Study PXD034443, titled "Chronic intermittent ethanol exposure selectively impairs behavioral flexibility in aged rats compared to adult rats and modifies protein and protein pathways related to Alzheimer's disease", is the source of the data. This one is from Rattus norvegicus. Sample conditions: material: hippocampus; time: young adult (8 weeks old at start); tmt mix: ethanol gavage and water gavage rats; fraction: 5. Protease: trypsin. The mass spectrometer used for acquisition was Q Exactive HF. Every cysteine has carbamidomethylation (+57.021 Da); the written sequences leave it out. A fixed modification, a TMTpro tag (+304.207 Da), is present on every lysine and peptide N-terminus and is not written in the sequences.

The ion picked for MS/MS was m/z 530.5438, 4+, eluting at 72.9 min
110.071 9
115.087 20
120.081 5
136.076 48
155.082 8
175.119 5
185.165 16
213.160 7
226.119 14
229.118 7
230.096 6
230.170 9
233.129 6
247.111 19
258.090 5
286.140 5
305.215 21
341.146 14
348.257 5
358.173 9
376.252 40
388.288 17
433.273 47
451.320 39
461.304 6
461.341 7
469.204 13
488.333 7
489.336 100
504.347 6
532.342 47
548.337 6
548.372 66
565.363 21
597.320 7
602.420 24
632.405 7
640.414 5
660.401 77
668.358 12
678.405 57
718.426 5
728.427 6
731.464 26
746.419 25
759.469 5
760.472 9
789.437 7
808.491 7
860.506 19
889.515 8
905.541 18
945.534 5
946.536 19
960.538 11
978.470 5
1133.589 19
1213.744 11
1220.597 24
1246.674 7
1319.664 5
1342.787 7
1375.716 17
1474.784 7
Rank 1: ALPCPGADQPPYPK
Confidence: almost certain, 99%
Modified residues: only the fixed ones; Precursor mass error: +1.5 ppm; Explained intensity: 38%; Cleavages seen: 7 of 13; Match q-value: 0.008; Measured neutral mass: 2118.146 Da
Ions assigned: 489.336 b2 | 548.372 y2 | 136.076 Y immonium | 376.252 b1 | 451.320 y1 | 746.419 b4 | 305.215 tag ion | 905.541 y5 | 226.119 int(PGA) | 341.146 int(DQP) | 469.204 int(PGADQ) | 461.341 a2 | 808.491 y4 | 348.257 a1 | 718.426 a4